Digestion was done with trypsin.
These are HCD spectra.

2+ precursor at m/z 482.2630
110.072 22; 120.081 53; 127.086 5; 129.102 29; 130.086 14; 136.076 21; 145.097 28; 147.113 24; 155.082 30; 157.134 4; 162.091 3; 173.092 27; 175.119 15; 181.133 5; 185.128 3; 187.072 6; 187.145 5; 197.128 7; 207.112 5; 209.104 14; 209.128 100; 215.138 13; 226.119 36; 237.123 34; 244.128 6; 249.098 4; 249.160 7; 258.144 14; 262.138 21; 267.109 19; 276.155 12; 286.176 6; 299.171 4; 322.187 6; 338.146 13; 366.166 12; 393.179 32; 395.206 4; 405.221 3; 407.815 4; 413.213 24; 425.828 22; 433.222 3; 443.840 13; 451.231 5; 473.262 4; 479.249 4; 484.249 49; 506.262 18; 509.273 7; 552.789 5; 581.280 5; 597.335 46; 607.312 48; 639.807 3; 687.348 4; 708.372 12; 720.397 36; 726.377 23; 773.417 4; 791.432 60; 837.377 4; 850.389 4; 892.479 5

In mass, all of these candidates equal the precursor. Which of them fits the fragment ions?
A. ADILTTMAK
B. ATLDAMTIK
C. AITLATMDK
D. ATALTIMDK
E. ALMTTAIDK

ATALTIMDK, labeled D. Matched b and y fragment ions: 3 for A, 5 for B, 6 for C, 10 for D and 4 for E.

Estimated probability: 99%
Labelled peaks: 129.102 [y1-H2O]; 130.086 [y1-NH3]; 145.097 [a2]; 147.113 [y1]; 155.082 [b2-H2O]; 173.092 [b2]; 226.119 [b3-H2O]; 244.128 [b3]; 262.138 [y2]; 286.176 [int(TAL)]; 393.179 [y3]; 473.262 [p-H2O++]; 506.262 [y4]; 607.312 [y5]; 720.397 [y6]; 773.417 [y7-H2O]; 791.432 [y7]; 892.479 [y8]